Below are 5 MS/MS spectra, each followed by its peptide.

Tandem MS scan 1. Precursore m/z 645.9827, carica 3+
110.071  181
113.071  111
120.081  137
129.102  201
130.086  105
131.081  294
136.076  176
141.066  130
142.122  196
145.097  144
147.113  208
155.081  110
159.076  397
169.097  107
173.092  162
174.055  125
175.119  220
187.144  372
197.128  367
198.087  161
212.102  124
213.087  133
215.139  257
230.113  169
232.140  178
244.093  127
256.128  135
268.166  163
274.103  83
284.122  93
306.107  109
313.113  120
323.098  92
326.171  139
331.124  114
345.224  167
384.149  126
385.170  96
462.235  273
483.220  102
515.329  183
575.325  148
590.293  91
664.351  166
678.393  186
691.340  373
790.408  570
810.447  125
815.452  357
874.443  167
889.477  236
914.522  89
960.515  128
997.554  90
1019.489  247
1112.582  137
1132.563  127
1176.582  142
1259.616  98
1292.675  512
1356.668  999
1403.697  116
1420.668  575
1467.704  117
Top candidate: ITATEPM[+15.9949]DM[+15.9949]VHYAVIGR
Confidence: 99%
Assignments:
110.071  181 "H immonium"
113.071  111 "unassigned"
120.081  137 "unassigned"
129.102  201 "unassigned"
130.086  105 "unassigned"
131.081  294 "unassigned"
136.076  176 "Y immonium"
141.066  130 "unassigned"
142.122  196 "unassigned"
145.097  144 "unassigned"
147.113  208 "unassigned"
155.081  110 "unassigned"
159.076  397 "unassigned"
169.097  107 "unassigned"
173.092  162 "unassigned"
174.055  125 "unassigned"
175.119  220 "y1+"
187.144  372 "a2+"
197.128  367 "b2-H2O+"
198.087  161 "unassigned"
212.102  124 "unassigned"
213.087  133 "unassigned"
215.139  257 "b2+"
230.113  169 "unassigned"
232.140  178 "y2+"
244.093  127 "unassigned"
256.128  135 "unassigned"
268.166  163 "b3-H2O+"
274.103  83 "unassigned"
284.122  93 "unassigned"
306.107  109 "unassigned"
313.113  120 "unassigned"
323.098  92 "unassigned"
326.171  139 "unassigned"
331.124  114 "unassigned"
345.224  167 "y3+"
384.149  126 "unassigned"
385.170  96 "unassigned"
462.235  273 "unassigned"
483.220  102 "unassigned"
515.329  183 "y5+"
575.325  148 "unassigned"
590.293  91 "unassigned"
664.351  166 "unassigned"
678.393  186 "y6+"
691.340  373 "unassigned"
790.408  570 "unassigned"
810.447  125 "unassigned"
815.452  357 "y7+"
874.443  167 "unassigned"
889.477  236 "unassigned"
914.522  89 "y8+"
960.515  128 "unassigned"
997.554  90 "y9-CH4SO+"
1019.489  247 "unassigned"
1112.582  137 "y10-CH4SO+"
1132.563  127 "unassigned"
1176.582  142 "y10+"
1259.616  98 "y11-CH4SO+"
1292.675  512 "unassigned"
1356.668  999 "y12-CH4SO+"
1403.697  116 "unassigned"
1420.668  575 "y12+"
1467.704  117 "unassigned"

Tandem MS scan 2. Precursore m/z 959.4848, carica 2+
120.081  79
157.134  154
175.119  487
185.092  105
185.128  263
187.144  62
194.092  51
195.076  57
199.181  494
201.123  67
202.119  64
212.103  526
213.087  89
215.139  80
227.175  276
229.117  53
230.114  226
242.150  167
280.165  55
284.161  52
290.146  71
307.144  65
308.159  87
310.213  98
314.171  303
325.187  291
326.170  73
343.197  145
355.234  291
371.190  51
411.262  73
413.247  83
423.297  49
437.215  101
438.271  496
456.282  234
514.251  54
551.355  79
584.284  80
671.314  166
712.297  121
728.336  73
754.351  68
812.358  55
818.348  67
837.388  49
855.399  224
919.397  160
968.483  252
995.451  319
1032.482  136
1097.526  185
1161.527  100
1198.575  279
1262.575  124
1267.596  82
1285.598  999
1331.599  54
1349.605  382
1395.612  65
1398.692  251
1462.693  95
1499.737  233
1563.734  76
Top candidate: IIQTISTELTM[+15.9949]SFFDR
Confidence: 99%
Assignments:
120.081  79 "F immonium"
157.134  154 "unassigned"
175.119  487 "y1+"
185.092  105 "unassigned"
185.128  263 "unassigned"
187.144  62 "unassigned"
194.092  51 "unassigned"
195.076  57 "unassigned"
199.181  494 "a2+"
201.123  67 "unassigned"
202.119  64 "unassigned"
212.103  526 "unassigned"
213.087  89 "unassigned"
215.139  80 "unassigned"
227.175  276 "b2+"
229.117  53 "unassigned"
230.114  226 "unassigned"
242.150  167 "unassigned"
280.165  55 "unassigned"
284.161  52 "unassigned"
290.146  71 "y2+"
307.144  65 "unassigned"
308.159  87 "unassigned"
310.213  98 "unassigned"
314.171  303 "unassigned"
325.187  291 "internal IQT-H2O"
326.170  73 "unassigned"
343.197  145 "internal IQT"
355.234  291 "b3+"
371.190  51 "unassigned"
411.262  73 "unassigned"
413.247  83 "unassigned"
423.297  49 "unassigned"
437.215  101 "y3+"
438.271  496 "b4-H2O+"
456.282  234 "b4+"
514.251  54 "unassigned"
551.355  79 "b5-H2O+"
584.284  80 "y4+"
671.314  166 "y5+"
712.297  121 "unassigned"
728.336  73 "unassigned"
754.351  68 "y6-CH4SO+"
812.358  55 "unassigned"
818.348  67 "y6+"
837.388  49 "y14-H2O++"
855.399  224 "y7-CH4SO+"
919.397  160 "y7+"
968.483  252 "y8-CH4SO+"
995.451  319 "unassigned"
1032.482  136 "y8+"
1097.526  185 "y9-CH4SO+"
1161.527  100 "y9+"
1198.575  279 "y10-CH4SO+"
1262.575  124 "y10+"
1267.596  82 "unassigned"
1285.598  999 "unassigned"
1331.599  54 "y11-H2O+"
1349.605  382 "y11+"
1395.612  65 "unassigned"
1398.692  251 "y12-CH4SO+"
1462.693  95 "y12+"
1499.737  233 "y13-CH4SO+"
1563.734  76 "y13+"

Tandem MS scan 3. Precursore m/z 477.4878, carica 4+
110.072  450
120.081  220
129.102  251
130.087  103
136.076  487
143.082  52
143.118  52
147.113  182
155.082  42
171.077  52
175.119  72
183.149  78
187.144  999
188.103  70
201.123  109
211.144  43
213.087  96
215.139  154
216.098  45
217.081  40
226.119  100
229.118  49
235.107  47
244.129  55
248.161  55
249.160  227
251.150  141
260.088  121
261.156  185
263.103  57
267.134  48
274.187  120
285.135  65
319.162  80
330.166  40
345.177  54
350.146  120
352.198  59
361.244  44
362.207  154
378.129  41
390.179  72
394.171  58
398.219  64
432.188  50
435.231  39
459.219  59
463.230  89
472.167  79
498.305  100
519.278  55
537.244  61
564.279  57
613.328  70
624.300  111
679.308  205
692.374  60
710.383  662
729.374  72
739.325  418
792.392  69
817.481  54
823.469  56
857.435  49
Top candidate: NTLHFPDSGDIPDHLTK
Confidence: 99%
Assignments:
110.072  450 "H immonium"
120.081  220 "F immonium"
129.102  251 "y1-H2O+"
130.087  103 "y1-NH3+"
136.076  487 "unassigned"
143.082  52 "unassigned"
143.118  52 "unassigned"
147.113  182 "y1+"
155.082  42 "unassigned"
171.077  52 "unassigned"
175.119  72 "unassigned"
183.149  78 "unassigned"
187.144  999 "unassigned"
188.103  70 "a2+"
201.123  109 "unassigned"
211.144  43 "unassigned"
213.087  96 "unassigned"
215.139  154 "unassigned"
216.098  45 "b2+"
217.081  40 "unassigned"
226.119  100 "unassigned"
229.118  49 "unassigned"
235.107  47 "unassigned"
244.129  55 "unassigned"
248.161  55 "y2+"
249.160  227 "unassigned"
251.150  141 "unassigned"
260.088  121 "internal DSG"
261.156  185 "unassigned"
263.103  57 "unassigned"
267.134  48 "unassigned"
274.187  120 "unassigned"
285.135  65 "unassigned"
319.162  80 "unassigned"
330.166  40 "unassigned"
345.177  54 "unassigned"
350.146  120 "internal PDH"
352.198  59 "internal TLH"
361.244  44 "y3+"
362.207  154 "unassigned"
378.129  41 "unassigned"
390.179  72 "unassigned"
394.171  58 "unassigned"
398.219  64 "internal LHF"
432.188  50 "unassigned"
435.231  39 "unassigned"
459.219  59 "unassigned"
463.230  89 "internal IPDH"
472.167  79 "internal PDSGD"
498.305  100 "y4+"
519.278  55 "unassigned"
537.244  61 "unassigned"
564.279  57 "internal PDHLT"
613.328  70 "y5+"
624.300  111 "unassigned"
679.308  205 "unassigned"
692.374  60 "y6-H2O+"
710.383  662 "y6+"
729.374  72 "unassigned"
739.325  418 "unassigned"
792.392  69 "unassigned"
817.481  54 "unassigned"
823.469  56 "y7+"
857.435  49 "unassigned"

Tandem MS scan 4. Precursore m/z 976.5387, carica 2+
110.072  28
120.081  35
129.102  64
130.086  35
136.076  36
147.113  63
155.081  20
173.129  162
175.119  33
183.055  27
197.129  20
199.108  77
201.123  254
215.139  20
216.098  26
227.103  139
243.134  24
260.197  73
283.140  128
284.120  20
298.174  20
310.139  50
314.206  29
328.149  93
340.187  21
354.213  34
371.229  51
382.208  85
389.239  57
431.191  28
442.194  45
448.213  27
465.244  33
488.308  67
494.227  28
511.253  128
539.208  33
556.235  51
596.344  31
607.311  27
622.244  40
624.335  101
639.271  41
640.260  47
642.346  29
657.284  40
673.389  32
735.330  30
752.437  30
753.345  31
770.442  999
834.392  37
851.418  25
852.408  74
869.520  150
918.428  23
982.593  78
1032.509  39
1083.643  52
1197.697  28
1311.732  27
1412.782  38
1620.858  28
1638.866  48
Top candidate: SLLPETNNTLVPGQVELK
Confidence: 99%
Assignments:
110.072  28 "unassigned"
120.081  35 "unassigned"
129.102  64 "y1-H2O+"
130.086  35 "y1-NH3+"
136.076  36 "unassigned"
147.113  63 "y1+"
155.081  20 "internal PG"
173.129  162 "a2+"
175.119  33 "unassigned"
183.055  27 "unassigned"
197.129  20 "internal VP"
199.108  77 "internal PE-CO"
201.123  254 "b2+"
215.139  20 "internal TL"
216.098  26 "internal TN"
227.103  139 "internal PE"
243.134  24 "internal EL"
260.197  73 "y2+"
283.140  128 "internal PGQ"
284.120  20 "unassigned"
298.174  20 "unassigned"
310.139  50 "internal PET-H2O"
314.206  29 "b3+"
328.149  93 "internal PET"
340.187  21 "internal LPE"
354.213  34 "unassigned"
371.229  51 "y3-H2O+"
382.208  85 "internal VPGQ"
389.239  57 "y3+"
431.191  28 "internal TNNT"
442.194  45 "internal PETN"
448.213  27 "unassigned"
465.244  33 "unassigned"
488.308  67 "y4+"
494.227  28 "unassigned"
511.253  128 "internal PGQVE"
539.208  33 "unassigned"
556.235  51 "internal PETNN"
596.344  31 "unassigned"
607.311  27 "unassigned"
622.244  40 "unassigned"
624.335  101 "internal PGQVEL"
639.271  41 "unassigned"
640.260  47 "unassigned"
642.346  29 "unassigned"
657.284  40 "internal PETNNT"
673.389  32 "y6+"
735.330  30 "unassigned"
752.437  30 "y7-H2O+"
753.345  31 "unassigned"
770.442  999 "y7+"
834.392  37 "unassigned"
851.418  25 "b8-H2O+"
852.408  74 "b8-NH3+"
869.520  150 "unassigned"
918.428  23 "unassigned"
982.593  78 "y9+"
1032.509  39 "unassigned"
1083.643  52 "y10+"
1197.697  28 "unassigned"
1311.732  27 "y12+"
1412.782  38 "y13+"
1620.858  28 "y15-H2O+"
1638.866  48 "y15+"

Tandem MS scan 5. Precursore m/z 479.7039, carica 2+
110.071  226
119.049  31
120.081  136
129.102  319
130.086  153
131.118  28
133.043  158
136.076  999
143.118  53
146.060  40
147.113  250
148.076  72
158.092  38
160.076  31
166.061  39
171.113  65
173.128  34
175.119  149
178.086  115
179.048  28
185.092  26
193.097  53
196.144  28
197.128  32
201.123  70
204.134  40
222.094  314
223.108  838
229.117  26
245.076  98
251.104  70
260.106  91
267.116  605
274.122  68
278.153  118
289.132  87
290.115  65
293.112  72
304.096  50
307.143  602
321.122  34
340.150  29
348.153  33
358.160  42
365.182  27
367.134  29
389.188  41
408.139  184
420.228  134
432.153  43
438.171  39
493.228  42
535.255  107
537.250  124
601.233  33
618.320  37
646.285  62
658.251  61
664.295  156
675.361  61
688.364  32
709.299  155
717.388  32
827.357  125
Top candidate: MYEDIC[+57.0215]K
Confidence: 99%
Assignments:
110.071  226 "unassigned"
119.049  31 "unassigned"
120.081  136 "unassigned"
129.102  319 "y1-H2O+"
130.086  153 "y1-NH3+"
131.118  28 "unassigned"
133.043  158 "C(cam) immonium"
136.076  999 "Y immonium"
143.118  53 "unassigned"
146.060  40 "unassigned"
147.113  250 "y1+"
148.076  72 "unassigned"
158.092  38 "unassigned"
160.076  31 "unassigned"
166.061  39 "unassigned"
171.113  65 "unassigned"
173.128  34 "unassigned"
175.119  149 "unassigned"
178.086  115 "unassigned"
179.048  28 "unassigned"
185.092  26 "unassigned"
193.097  53 "unassigned"
196.144  28 "unassigned"
197.128  32 "unassigned"
201.123  70 "internal DI-CO"
204.134  40 "unassigned"
222.094  314 "unassigned"
223.108  838 "unassigned"
229.117  26 "internal DI"
245.076  98 "internal ED"
251.104  70 "unassigned"
260.106  91 "unassigned"
267.116  605 "a2+"
274.122  68 "internal IC[+57.0215]"
278.153  118 "unassigned"
289.132  87 "y2-H2O+"
290.115  65 "y2-NH3+"
293.112  72 "internal YE"
304.096  50 "unassigned"
307.143  602 "y2+"
321.122  34 "unassigned"
340.150  29 "internal EDI-H2O"
348.153  33 "unassigned"
358.160  42 "internal EDI"
365.182  27 "unassigned"
367.134  29 "unassigned"
389.188  41 "unassigned"
408.139  184 "internal YED"
420.228  134 "y3+"
432.153  43 "unassigned"
438.171  39 "unassigned"
493.228  42 "unassigned"
535.255  107 "y4+"
537.250  124 "unassigned"
601.233  33 "unassigned"
618.320  37 "unassigned"
646.285  62 "y5-H2O+"
658.251  61 "unassigned"
664.295  156 "y5+"
675.361  61 "unassigned"
688.364  32 "unassigned"
709.299  155 "unassigned"
717.388  32 "unassigned"
827.357  125 "y6+"

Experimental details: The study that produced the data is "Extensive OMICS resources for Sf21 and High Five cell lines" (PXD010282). The study's record names Spodoptera frugiperda and Trichoplusia ni. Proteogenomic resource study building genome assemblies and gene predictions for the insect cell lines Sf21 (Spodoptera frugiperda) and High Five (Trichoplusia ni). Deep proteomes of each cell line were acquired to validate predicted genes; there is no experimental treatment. Digested with trypsin. Peaks come from MaxQuant's processed lists, in which most multiply charged fragments are given as 1+.